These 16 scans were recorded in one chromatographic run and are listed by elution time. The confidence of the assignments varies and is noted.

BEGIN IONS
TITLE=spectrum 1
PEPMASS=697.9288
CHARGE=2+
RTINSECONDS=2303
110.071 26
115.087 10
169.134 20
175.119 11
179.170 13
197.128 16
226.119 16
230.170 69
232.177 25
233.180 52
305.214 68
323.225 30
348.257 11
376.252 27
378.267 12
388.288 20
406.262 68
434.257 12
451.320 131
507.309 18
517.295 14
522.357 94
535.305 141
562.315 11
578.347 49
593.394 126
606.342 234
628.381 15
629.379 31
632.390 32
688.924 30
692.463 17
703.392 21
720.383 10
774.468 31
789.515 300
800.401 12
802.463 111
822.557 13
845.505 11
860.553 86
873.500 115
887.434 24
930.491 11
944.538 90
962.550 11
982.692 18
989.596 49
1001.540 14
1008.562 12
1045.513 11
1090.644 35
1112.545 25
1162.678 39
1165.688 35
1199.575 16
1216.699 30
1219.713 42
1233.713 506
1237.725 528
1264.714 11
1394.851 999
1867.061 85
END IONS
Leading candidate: (+304.21)-TEAPVAAK(+304.21)
Est. probability: 0.99
PTMs: a TMTpro tag on the N-terminus and a TMTpro tag on K8
Assigned peaks: 451.320: y1; 522.357: y2; 593.394: y3; 692.463: y4; 789.515: y5; 860.553: y6; 989.596: y7; 406.262: b1; 535.305: b2; 606.342: b3; 703.392: b4; 802.463: b5; 873.500: b6; 944.538: b7; 517.295: b2-H2O; 378.267: a1; 507.309: a2; 578.347: a3; 774.468: a5; 845.505: a6; 688.924: parent-H2O++; 1394.851: parent; 305.214: cleaved tag

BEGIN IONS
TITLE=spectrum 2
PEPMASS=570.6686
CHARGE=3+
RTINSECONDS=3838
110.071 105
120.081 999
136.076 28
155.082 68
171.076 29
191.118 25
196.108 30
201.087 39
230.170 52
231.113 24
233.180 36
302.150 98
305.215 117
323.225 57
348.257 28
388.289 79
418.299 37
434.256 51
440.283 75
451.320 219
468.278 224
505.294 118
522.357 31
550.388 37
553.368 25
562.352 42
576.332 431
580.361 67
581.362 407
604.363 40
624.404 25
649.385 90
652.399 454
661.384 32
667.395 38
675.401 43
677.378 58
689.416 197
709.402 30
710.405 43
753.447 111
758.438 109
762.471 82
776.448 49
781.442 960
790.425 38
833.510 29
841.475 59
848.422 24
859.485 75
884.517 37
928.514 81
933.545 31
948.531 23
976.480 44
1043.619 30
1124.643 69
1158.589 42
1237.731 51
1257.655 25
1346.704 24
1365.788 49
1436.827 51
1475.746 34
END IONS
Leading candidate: unassigned

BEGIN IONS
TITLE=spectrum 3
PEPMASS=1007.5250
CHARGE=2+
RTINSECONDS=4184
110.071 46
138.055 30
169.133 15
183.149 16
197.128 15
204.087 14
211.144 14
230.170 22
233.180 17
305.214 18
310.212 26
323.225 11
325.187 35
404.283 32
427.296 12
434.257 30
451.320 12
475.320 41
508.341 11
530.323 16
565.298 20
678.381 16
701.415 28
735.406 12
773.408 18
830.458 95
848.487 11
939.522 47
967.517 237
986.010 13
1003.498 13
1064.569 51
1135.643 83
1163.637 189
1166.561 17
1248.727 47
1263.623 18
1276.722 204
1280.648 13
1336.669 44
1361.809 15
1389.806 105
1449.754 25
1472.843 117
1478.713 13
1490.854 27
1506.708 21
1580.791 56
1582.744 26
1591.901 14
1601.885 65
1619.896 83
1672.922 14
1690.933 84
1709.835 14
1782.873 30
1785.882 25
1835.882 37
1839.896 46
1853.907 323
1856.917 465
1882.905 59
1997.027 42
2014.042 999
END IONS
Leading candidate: (+304.21)-EMLGLYTENEGK(+304.21) with a sodium ion in place of a proton (+21.982 Da) (unlocalised)
Est. probability: 0.40
Assigned peaks: 451.320: y1; 508.341: y2; 1003.498: y6; 1166.561: y7; 1336.669: y9; 1449.754: y10; 1580.791: y11; 434.257: b1; 565.298: b2; 678.381: b3; 735.406: b4; 848.487: b5; 1263.623: b8; 1506.708: b10; 1478.713: a10; 2014.042: parent; 305.214: cleaved tag

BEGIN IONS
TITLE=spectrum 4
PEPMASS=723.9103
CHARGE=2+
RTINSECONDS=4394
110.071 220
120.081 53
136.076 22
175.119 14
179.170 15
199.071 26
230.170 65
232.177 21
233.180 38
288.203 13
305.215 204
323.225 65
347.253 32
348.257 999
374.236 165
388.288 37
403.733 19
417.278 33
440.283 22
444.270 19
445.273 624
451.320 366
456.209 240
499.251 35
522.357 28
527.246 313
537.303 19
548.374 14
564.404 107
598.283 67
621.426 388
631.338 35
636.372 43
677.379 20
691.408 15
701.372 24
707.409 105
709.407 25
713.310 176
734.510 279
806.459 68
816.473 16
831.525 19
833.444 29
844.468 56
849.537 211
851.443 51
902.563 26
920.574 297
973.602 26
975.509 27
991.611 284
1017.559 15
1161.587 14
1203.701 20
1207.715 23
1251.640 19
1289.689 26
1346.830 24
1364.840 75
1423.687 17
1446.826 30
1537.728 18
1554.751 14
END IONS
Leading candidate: (+304.21)-C(+47.98)AADLGLK(+304.21)
Est. probability: 0.90
PTMs: a TMTpro tag on the N-terminus, trioxidation on C1 and a TMTpro tag on K8
Assigned peaks: 451.320: y1; 564.404: y2; 621.426: y3; 734.510: y4; 849.537: y5; 920.574: y6; 991.611: y7; 456.209: b1; 527.246: b2; 598.283: b3; 713.310: b4; 831.525: y5-H2O; 902.563: y6-H2O; 973.602: y7-H2O; 499.251: a2; 305.215: cleaved tag

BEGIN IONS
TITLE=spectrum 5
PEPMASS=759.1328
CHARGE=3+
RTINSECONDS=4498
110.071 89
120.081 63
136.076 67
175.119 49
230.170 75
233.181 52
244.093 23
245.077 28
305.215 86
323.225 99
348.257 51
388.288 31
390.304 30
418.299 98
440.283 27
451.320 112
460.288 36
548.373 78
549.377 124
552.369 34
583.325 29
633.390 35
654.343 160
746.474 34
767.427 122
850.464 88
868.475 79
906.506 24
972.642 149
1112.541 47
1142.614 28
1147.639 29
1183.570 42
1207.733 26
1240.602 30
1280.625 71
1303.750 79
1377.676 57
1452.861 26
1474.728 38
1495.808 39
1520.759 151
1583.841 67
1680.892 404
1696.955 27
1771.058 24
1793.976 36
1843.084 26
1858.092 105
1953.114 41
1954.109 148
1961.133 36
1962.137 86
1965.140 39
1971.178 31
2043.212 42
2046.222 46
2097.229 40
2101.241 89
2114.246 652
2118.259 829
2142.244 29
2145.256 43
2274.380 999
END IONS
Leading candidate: (+304.21)-LSGALC(+57.02)LQRPPLITK(+304.21)
Est. probability: 0.90
PTMs: a TMTpro tag on the N-terminus, carbamidomethylation on C6 and a TMTpro tag on K15
Assigned peaks: 451.320: y1; 552.369: y2; 972.642: y6; 1771.058: y13; 1858.092: y14; 418.299: b1; 633.390: b4; 746.474: b5; 906.506: b6; 1147.639: b8; 1303.750: b9; 390.304: a1; 305.215: cleaved tag

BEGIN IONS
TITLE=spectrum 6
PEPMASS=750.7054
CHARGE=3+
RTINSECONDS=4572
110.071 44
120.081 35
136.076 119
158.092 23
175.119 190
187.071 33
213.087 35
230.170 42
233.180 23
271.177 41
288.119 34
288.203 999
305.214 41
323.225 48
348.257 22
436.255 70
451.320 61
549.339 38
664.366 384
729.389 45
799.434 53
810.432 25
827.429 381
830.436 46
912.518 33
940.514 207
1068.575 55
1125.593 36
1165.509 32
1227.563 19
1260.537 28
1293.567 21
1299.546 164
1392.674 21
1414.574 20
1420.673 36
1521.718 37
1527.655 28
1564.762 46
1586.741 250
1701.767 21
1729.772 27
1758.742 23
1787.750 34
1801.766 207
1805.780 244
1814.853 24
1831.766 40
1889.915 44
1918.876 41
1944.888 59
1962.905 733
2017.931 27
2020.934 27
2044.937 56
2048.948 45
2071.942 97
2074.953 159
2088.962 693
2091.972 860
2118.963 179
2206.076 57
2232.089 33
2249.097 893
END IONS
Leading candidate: (+304.21)-MLDYLQGSGETPQTDIR + a sodium ion in place of a proton (+21.982 Da) (site open)
Est. probability: 0.90
Assigned peaks: 175.119: y1; 288.203: y2; 729.389: y6; 830.436: y7; 1586.741: y14; 1701.767: y15; 1814.853: y16; 436.255: b1; 549.339: b2; 664.366: b3; 827.429: b4; 940.514: b5; 1068.575: b6; 1125.593: b7; 1420.673: b10; 1521.718: b11; 1962.905: b15; 158.092: y1-NH3; 271.177: y2-NH3; 1165.509: y11-NH3; 1293.567: y12-NH3; 1944.888: b15-H2O; 799.434: a4; 912.518: a5; 1392.674: a10; 136.076: imm Y; 305.214: cleaved tag

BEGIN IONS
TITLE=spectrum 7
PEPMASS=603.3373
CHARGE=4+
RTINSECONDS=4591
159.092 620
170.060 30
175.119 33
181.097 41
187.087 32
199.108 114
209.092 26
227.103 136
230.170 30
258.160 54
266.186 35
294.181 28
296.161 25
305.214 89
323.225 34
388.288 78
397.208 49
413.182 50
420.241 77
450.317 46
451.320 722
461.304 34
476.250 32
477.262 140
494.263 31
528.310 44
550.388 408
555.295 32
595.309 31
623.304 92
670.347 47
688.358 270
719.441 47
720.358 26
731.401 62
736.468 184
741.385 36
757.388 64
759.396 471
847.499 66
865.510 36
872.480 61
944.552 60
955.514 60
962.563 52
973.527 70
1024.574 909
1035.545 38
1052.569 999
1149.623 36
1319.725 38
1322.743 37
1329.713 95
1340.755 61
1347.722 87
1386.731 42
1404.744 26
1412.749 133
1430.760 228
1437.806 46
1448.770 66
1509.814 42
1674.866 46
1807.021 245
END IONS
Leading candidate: (+304.21)-DGPNALTPPPT(-18.01)TPEWVK(+304.21)
Est. probability: 0.75
Alternative assignments: (+304.21)-DGPNALTPPPTT(-18.01)PEWVK(+304.21), probability 0.10
Assigned peaks for the first candidate: 451.320: y1; 550.388: y2; 736.468: y3; 865.510: y4; 962.563: y5; 1340.755: y9; 1437.806: y10; 420.241: b1; 477.262: b2; 688.358: b4; 759.396: b5; 872.480: b6; 973.527: b7; 1347.722: b11; 1448.770: b12; 1674.866: b14; 719.441: y3-NH3; 847.499: y4-H2O; 944.552: y5-H2O; 1322.743: y9-H2O; 670.347: b4-H2O; 741.385: b5-H2O; 955.514: b7-H2O; 1052.569: b8-H2O; 1149.623: b9-H2O; 1329.713: b11-H2O; 1430.760: b12-H2O; 731.401: a5; 1319.725: a11; 181.097: internal-PT(-18.01); 199.108: internal-TP; 209.092: internal-PE-H2O; 227.103: internal-PE; 296.161: internal-TPP; 413.182: internal-PEW; 476.250: internal-PPPT(-18.01)T; 159.092: imm W; 305.214: cleaved tag

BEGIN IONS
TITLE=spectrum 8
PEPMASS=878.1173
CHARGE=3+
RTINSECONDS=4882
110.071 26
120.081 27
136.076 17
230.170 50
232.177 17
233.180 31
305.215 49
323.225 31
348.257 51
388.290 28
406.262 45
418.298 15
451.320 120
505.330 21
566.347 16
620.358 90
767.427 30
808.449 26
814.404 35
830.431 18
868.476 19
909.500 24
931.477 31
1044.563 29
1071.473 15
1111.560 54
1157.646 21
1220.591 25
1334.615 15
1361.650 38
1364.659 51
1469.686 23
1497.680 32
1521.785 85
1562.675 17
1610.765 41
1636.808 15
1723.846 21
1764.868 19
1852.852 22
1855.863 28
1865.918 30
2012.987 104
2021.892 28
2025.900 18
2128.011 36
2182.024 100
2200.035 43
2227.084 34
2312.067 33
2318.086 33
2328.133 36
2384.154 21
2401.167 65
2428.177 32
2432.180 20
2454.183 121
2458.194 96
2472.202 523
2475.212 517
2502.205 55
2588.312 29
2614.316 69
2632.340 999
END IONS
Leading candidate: none found

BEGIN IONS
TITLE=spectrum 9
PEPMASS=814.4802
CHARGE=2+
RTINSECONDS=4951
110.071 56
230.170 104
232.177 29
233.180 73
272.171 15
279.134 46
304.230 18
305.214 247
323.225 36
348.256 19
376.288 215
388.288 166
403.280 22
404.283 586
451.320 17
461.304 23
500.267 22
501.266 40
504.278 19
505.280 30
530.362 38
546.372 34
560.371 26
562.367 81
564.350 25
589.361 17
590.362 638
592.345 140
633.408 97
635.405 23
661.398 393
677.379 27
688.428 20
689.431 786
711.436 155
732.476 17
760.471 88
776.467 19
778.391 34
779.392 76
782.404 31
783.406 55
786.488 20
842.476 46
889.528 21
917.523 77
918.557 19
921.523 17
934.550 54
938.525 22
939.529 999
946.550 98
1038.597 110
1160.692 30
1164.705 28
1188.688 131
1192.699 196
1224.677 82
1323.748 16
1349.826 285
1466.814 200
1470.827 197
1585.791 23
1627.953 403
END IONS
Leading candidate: (+304.21)-VWVPMK(+304.21)PY
Est. probability: 0.99
PTMs: a TMTpro tag on the N-terminus and a TMTpro tag on K6; Termini: one end was not made by the enzyme
Assigned peaks: 279.134: y2; 711.436: y3; 842.476: y4; 939.529: y5; 1038.597: y6; 1224.677: y7; 404.283: b1; 590.362: b2; 689.431: b3; 786.488: b4; 917.523: b5; 1349.826: b6; 376.288: a1; 562.367: a2; 889.528: a5; 1627.953: parent; 530.362: internal-K(+304.21)P; 564.350: internal-MK(+304.21); 661.398: internal-PMK(+304.21); 760.471: internal-VPMK(+304.21); 305.214: cleaved tag

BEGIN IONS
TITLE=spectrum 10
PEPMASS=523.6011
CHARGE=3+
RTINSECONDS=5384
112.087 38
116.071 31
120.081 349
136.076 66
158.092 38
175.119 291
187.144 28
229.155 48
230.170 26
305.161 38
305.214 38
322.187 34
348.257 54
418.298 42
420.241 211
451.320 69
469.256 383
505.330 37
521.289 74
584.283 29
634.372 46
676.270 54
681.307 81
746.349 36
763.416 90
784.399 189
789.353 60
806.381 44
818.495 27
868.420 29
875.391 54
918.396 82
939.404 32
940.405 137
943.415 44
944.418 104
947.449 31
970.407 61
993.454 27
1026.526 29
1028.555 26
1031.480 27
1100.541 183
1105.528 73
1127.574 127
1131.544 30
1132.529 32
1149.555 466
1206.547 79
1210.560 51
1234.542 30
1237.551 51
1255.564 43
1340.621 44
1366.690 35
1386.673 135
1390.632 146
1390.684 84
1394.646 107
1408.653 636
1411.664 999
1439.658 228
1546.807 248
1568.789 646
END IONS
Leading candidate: (+304.21)-DTLEISDFFR with a sodium ion in place of a proton (+21.982 Da) (unlocalised)
Est. probability: 0.90
Assigned peaks: 175.119: y1; 322.187: y2; 469.256: y3; 584.283: y4; 784.399: y6; 1149.555: y9; 420.241: b1; 521.289: b2; 634.372: b3; 1100.541: b7; 158.092: y1-NH3; 305.161: y2-NH3; 918.396: y7-NH3; 1031.480: y8-NH3; 1131.544: y9-H2O; 1132.529: y9-NH3; 1568.789: parent; 112.087: imm R-NH3; 120.081: imm F; 305.214: cleaved tag

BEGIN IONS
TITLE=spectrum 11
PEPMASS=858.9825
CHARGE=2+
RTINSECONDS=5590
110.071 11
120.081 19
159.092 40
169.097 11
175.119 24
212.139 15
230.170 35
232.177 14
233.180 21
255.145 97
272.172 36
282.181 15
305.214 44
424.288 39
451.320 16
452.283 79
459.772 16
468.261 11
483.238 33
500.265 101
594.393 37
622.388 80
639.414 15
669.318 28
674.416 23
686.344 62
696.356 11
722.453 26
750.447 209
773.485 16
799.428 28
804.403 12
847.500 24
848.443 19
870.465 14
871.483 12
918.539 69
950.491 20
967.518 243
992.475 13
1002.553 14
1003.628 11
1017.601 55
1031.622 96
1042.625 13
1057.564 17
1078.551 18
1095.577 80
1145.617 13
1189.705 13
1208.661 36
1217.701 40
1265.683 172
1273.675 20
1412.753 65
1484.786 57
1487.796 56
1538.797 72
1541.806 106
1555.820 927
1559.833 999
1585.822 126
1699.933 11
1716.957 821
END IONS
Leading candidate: (+304.21)-FGLQPALWPMPR
Est. probability: 0.99
PTMs: a TMTpro tag on the N-terminus; Termini: one end was not made by the enzyme
Assigned peaks: 175.119: y1; 272.172: y2; 500.265: y4; 686.344: y5; 799.428: y6; 870.465: y7; 967.518: y8; 1095.577: y9; 1208.661: y10; 1265.683: y11; 452.283: b1; 622.388: b3; 750.447: b4; 847.500: b5; 918.539: b6; 1031.622: b7; 1217.701: b8; 255.145: y2-NH3; 483.238: y4-NH3; 669.318: y5-NH3; 950.491: y8-NH3; 1078.551: y9-NH3; 424.288: a1; 594.393: a3; 722.453: a4; 1003.628: a7; 1189.705: a8; 1716.957: parent; 282.181: internal-PAL; 468.261: internal-PALW; 696.356: internal-PALWPM; 120.081: imm F; 159.092: imm W; 305.214: cleaved tag

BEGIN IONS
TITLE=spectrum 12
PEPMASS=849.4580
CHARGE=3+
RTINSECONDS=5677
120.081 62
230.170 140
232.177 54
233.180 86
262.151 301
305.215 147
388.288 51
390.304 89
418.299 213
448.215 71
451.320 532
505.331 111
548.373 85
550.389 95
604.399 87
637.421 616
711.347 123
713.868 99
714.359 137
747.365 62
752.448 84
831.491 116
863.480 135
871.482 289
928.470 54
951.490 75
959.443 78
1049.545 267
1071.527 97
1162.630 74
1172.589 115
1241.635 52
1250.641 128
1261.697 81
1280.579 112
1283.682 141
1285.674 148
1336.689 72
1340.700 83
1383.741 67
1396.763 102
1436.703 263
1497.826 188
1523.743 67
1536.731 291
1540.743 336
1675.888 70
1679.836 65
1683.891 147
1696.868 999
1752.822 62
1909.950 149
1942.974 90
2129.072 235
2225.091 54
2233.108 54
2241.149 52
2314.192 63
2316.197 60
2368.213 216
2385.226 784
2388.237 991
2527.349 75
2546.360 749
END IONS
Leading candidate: (+304.21)-ISVGSDADLVIWDPDSVK(+304.21), carrying a sodium ion in place of a proton (+21.982 Da) at an undetermined site
Est. probability: 0.90
Assigned peaks: 451.320: y1; 550.389: y2; 637.421: y3; 871.482: y5; 1172.589: y7; 1285.674: y8; 1497.826: y10; 1683.891: y12; 1942.974: y15; 2129.072: y17; 418.299: b1; 505.331: b2; 604.399: b3; 863.480: b6; 1049.545: b8; 1162.630: b9; 1261.697: b10; 1675.888: b13; 1909.950: b15; 390.304: a1; 2546.360: parent; 305.215: cleaved tag

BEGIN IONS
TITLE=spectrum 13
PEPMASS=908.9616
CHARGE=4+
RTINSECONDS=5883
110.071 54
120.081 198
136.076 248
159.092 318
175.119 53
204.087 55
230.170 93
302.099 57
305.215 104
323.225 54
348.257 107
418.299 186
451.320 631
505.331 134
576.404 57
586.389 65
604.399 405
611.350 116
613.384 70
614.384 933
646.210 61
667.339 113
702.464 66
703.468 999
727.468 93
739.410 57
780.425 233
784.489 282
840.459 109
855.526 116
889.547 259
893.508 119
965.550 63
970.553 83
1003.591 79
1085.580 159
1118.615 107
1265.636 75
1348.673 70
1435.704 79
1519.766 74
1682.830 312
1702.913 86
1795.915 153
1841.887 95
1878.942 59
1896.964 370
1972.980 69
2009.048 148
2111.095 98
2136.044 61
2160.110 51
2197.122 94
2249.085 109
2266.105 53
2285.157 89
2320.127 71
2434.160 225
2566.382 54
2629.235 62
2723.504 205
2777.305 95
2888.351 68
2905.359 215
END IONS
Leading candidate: (+304.21)-ISVVWNDDDSSTLTIYNANIDDAGIYK(+304.21) + a sodium ion in place of a proton (+21.982 Da) (site open)
Est. probability: 0.90
Assigned peaks: 451.320: y1; 614.384: y2; 727.468: y3; 784.489: y4; 855.526: y5; 970.553: y6; 1519.766: y11; 1682.830: y12; 1795.915: y13; 1896.964: y14; 2111.095: y16; 2285.157: y18; 418.299: b1; 505.331: b2; 604.399: b3; 703.468: b4; 889.547: b5; 1003.591: b6; 1118.615: b7; 1348.673: b9; 1435.704: b10; 1878.942: y14-H2O; 586.389: b3-H2O; 2888.351: b24-H2O; 576.404: a3; 136.076: imm Y; 159.092: imm W; 305.215: cleaved tag

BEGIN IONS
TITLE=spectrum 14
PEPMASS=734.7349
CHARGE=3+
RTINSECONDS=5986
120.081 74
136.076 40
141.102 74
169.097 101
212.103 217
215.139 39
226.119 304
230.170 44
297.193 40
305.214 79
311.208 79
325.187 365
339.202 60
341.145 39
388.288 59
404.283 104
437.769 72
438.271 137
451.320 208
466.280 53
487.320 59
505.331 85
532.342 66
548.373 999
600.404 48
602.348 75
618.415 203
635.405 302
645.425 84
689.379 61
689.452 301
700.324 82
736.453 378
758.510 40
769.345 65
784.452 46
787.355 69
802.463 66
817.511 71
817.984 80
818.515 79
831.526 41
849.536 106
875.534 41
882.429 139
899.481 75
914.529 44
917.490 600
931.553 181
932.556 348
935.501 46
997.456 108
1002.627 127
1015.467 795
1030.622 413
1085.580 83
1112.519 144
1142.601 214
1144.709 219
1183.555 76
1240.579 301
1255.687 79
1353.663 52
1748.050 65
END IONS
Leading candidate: (+304.21)-S(+79.97)LDSLDPAGLLTSPK(+304.21)
Est. probability: 0.90
PTMs: a TMTpro tag on the N-terminus, phosphorylation on S1 and a TMTpro tag on K15
Assigned peaks: 451.320: y1; 548.373: y2; 635.405: y3; 736.453: y4; 849.536: y5; 700.324: b3; 787.355: b4; 1015.467: b6; 1112.519: b7; 1183.555: b8; 1240.579: b9; 1353.663: b10; 831.526: y5-H2O; 487.320: b2-H3PO4; 602.348: b3-H3PO4; 689.379: b4-H3PO4; 769.345: b4-H2O; 802.463: b5-H3PO4; 882.429: b5-H2O; 917.490: b6-H3PO4; 997.456: b6-H2O; 1085.580: b8-H3PO4; 1142.601: b9-H3PO4; 1255.687: b10-H3PO4; 141.102: internal-PA-CO; 169.097: internal-PA; 215.139: internal-LT; 226.119: internal-PAG; 339.202: internal-PAGL; 341.145: internal-DPAG; 305.214: cleaved tag

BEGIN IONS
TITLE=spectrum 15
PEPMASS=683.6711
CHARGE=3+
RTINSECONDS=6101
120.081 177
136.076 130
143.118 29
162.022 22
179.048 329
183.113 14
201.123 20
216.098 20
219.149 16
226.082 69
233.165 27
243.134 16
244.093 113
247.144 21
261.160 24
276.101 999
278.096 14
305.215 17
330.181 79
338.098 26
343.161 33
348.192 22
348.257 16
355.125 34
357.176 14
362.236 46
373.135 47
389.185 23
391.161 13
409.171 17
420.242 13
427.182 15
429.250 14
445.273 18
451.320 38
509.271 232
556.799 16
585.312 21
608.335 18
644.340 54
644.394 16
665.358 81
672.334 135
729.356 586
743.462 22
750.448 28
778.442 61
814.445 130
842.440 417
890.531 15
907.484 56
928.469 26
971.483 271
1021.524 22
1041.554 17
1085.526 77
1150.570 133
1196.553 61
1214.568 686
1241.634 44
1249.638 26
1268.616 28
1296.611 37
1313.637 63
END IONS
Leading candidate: (+304.21)-GM(+15.99)YGIENEVFLSLPC(+57.02)
Est. probability: 0.99
PTMs: a TMTpro tag on the N-terminus, oxidation on M2 and carbamidomethylation on C15; Termini: one end was not made by the enzyme
Assigned peaks: 179.048: y1; 276.101: y2; 389.185: y3; 362.236: b1; 509.271: b2; 672.334: b3; 729.356: b4; 842.440: b5; 971.483: b6; 1085.526: b7; 1214.568: b8; 1313.637: b9; 445.273: b2-CH4SO; 608.335: b3-CH4SO; 665.358: b4-CH4SO; 778.442: b5-CH4SO; 907.484: b6-CH4SO; 1021.524: b7-CH4SO; 1150.570: b8-CH4SO; 1196.553: b8-H2O; 1249.638: b9-CH4SO; 1296.611: b9-NH3; 644.340: a3; 814.445: a5; 183.113: internal-LS-H2O; 201.123: internal-LS; 216.098: internal-EN-CO; 219.149: internal-VF-CO; 226.082: internal-EN-H2O; 233.165: internal-FL-CO; 243.134: internal-IE; 244.093: internal-EN; 247.144: internal-VF; 261.160: internal-FL; 330.181: internal-FLS-H2O; 343.161: internal-NEV; 348.192: internal-FLS; 355.125: internal-ENE-H2O; 357.176: internal-IEN; 373.135: internal-ENE; 120.081: imm F; 136.076: imm Y; 305.215: cleaved tag

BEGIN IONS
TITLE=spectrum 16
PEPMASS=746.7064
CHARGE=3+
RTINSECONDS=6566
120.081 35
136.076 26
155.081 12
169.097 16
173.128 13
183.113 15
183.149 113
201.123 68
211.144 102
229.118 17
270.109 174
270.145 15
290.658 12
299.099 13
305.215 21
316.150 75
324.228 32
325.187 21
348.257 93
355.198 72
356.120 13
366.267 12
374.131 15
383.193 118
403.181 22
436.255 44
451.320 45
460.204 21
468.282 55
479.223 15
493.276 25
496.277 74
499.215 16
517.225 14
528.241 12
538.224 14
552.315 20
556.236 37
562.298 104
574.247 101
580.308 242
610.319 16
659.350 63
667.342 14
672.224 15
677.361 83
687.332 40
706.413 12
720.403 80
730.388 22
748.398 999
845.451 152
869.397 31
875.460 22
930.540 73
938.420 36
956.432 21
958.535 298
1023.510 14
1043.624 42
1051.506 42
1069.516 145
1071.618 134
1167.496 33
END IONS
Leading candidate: (+304.21)-MGSPAPLLPGDLLGGGSDS(+79.97)I
Est. probability: 0.90
Alternative assignments: (+304.21)-MGSPAPLLPGDLLGGGS(+79.97)DSI, probability 0.05
PTMs: a TMTpro tag on the N-terminus and phosphorylation on S19
Assigned peaks for the first candidate: 299.099: y2; 672.224: y7; 1167.496: y12; 436.255: b1; 493.276: b2; 580.308: b3; 677.361: b4; 748.398: b5; 845.451: b6; 958.535: b7; 1071.618: b8; 201.123: y2-H3PO4; 316.150: y3-H3PO4; 403.181: y4-H3PO4; 460.204: y5-H3PO4; 517.225: y6-H3PO4; 574.247: y7-H3PO4; 687.332: y8-H3PO4; 1069.516: y12-H3PO4; 562.298: b3-H2O; 659.350: b4-H2O; 730.388: b5-H2O; 552.315: a3; 720.403: a5; 930.540: a7; 1043.624: a8; 155.081: internal-PG; 169.097: internal-PA; 183.149: internal-PL-CO; 211.144: internal-PL; 229.118: internal-DL; 270.109: internal-PGD; 324.228: internal-PLL; 383.193: internal-LPGD; 496.277: internal-PGDLL; 305.215: cleaved tag

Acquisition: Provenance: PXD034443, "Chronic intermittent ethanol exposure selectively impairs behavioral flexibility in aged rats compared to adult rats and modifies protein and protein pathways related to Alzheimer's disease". Sample from Rattus norvegicus. Recorded for this sample: material: hippocampus; time: aged (70 weeks old at start); tmt mix: ethanol gavage and water gavage rats; fraction: 1. Enzyme used for proteolysis: trypsin. Spectra were acquired on Q Exactive HF.